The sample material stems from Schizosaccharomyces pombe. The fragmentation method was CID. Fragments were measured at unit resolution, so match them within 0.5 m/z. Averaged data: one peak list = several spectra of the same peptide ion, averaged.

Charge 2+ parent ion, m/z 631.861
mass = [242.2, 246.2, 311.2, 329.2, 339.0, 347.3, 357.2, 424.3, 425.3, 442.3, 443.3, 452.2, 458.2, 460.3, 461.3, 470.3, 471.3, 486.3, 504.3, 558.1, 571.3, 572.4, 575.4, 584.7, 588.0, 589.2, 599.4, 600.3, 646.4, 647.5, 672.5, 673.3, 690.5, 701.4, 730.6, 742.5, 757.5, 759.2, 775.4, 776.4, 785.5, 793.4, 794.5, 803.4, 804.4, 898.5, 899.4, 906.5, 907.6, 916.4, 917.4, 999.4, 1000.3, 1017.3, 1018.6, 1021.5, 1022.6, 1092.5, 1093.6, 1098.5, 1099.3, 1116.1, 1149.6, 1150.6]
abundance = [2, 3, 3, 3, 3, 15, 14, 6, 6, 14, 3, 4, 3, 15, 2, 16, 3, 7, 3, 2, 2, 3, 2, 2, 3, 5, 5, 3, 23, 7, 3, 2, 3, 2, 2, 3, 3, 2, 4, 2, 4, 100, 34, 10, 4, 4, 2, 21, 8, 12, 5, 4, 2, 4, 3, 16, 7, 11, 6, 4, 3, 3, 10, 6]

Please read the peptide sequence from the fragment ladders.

The neutral mass of the precursor (m/z 631.861, 2+) is 1261.707 Da.

y ions: C-terminus first, starting mass water plus a proton (19.018):
y2 246.2: +227.2 = a gap that could be A + R, or K/Q + V, or L/I + N
y3 347.3: +101.1 = T
y4 460.3: +113.0 = L/I
y5 646.4: +186.1 = W
y6 793.4: +147.0 = F
y7 906.5: +113.1 = L/I
y8 1021.5: +115.0 = D
y9 1092.5: +71.0 = A
y10 1149.6: +57.1 = G
MH+ - last y ion: 113.1 = L/I

b ladder (N-terminus first), start = proton (1.007):
b(n) 242.2: +241.2 = a gap that could be K/Q + L/I
b(n) 357.2: +115.0 = D
b(n) 470.3: +113.1 = L/I
b(n) 803.4: +333.1 = a gap that could be F + W, or M(+15.99) + W
b(n) 916.4: +113.0 = L/I
From the end of the b ladder to the whole peptide (MH+, less water): 328.3 = a gap that this step does not resolve

That gives LGADLFWLT{227.2}; these steps do not settle the rest. Each L may be isoleucine.

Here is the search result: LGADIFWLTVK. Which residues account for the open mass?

227.2: VK, 227.163 by calculation
Whole peptide: calculated 1261.707 Da, measured 1261.707.

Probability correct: 99%
Annotated peaks:
y6 793.4
y6 isotope 794.5
y5 646.4
y7 906.5
b5 470.3
y8 1021.5
y4 460.3
y3 347.3
b4 357.2
y4-H2O 442.3
b8 916.4
y9 1092.5
y10 1149.6
b7 803.4
y7 isotope 907.6
y8 isotope 1022.6
y5 isotope 647.5
y9 isotope 1093.6
y10 isotope 1150.6
b8 isotope 917.4
b10-H2O 1098.5
b5-H2O 452.2
b7 isotope 804.4
b8-H2O 898.5
y2 246.2
b5 isotope 471.3
b10-H2O isotope 1099.3
y4 isotope 461.3
b8-H2O isotope 899.4
b3 242.2